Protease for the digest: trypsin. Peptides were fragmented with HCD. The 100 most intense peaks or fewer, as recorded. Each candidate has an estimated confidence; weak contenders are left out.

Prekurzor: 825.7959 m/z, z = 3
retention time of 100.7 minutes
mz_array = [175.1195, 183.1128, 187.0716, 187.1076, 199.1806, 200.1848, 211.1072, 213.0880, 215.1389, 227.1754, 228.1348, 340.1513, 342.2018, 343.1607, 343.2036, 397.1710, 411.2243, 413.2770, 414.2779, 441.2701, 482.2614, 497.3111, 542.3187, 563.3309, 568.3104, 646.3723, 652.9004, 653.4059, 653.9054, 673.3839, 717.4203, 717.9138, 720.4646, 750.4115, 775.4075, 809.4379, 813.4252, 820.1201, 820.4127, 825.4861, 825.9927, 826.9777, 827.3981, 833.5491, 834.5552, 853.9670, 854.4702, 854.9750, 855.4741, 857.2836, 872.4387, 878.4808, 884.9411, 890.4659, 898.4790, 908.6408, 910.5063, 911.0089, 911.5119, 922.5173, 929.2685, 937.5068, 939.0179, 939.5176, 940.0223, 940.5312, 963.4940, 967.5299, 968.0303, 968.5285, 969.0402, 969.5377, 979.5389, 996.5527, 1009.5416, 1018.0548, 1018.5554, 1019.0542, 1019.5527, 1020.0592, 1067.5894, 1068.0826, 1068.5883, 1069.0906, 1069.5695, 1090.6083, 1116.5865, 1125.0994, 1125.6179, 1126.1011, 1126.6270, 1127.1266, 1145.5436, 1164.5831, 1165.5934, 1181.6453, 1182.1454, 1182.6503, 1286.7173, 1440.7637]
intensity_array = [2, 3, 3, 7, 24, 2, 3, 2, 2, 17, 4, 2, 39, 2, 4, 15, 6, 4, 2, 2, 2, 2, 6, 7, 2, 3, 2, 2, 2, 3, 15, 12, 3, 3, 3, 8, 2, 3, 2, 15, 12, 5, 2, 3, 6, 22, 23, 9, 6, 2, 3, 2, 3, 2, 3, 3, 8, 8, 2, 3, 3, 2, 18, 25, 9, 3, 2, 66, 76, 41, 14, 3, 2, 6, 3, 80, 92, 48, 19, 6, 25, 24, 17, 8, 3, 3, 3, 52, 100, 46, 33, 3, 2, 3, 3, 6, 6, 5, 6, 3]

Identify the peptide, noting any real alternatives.
  LLDVTGGLGTDELRLLYGMALVR | 99%

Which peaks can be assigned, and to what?
175.1195 (y(1)), 199.1806 (a(2)), 200.1848 (a(2) 13C), 227.1754 (b(2)), 228.1348 (internal GGL), 342.2018 (b(3)), 343.2036 (b(3) 13C), 413.2770 (a(4)), 414.2779 (a(4) 13C), 441.2701 (b(4)), 542.3187 (b(5)), 646.3723 (y(6)), 652.9004 (y(11)++), 653.4059 (y(11)++ 13C), 653.9054 (y(11)++ 13C2), 717.4203 (y(12)++), 809.4379 (y(7)), 820.1201 (precursor-NH3+++), 853.9670 (y(15)++), 854.4702 (y(15)++ 13C), 854.9750 (y(15)++ 13C2), 855.4741 (y(15)++ 13C3), 910.5063 (y(16)++), 911.0089 (y(16)++ 13C), 911.5119 (y(16)++ 13C2), 922.5173 (y(8)), 939.0179 (y(17)++), 939.5176 (y(17)++ 13C), 940.0223 (y(17)++ 13C2), 940.5312 (y(17)++ 13C3), 967.5299 (y(18)++), 968.0303 (y(18)++ 13C), 968.5285 (y(18)++ 13C2), 1009.5416 (b(19)++), 1018.0548 (y(19)++), 1018.5554 (y(19)++ 13C), 1019.0542 (y(19)++ 13C2), 1019.5527 (y(19)++ 13C3), 1067.5894 (y(20)++), 1068.0826 (y(20)++ 13C), 1068.5883 (y(20)++ 13C2), 1069.0906 (y(20)++ 13C3), 1116.5865 (y(21)-NH3++), 1125.0994 (y(21)++), 1181.6453 (y(22)++), 1182.1454 (y(22)++ 13C), 1182.6503 (y(22)++ 13C2), 1440.7637 (b(14))

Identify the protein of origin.
Ribosomal biogenesis protein LAS1L (LAS1L, Q9Y4W2), residues 99 to 121.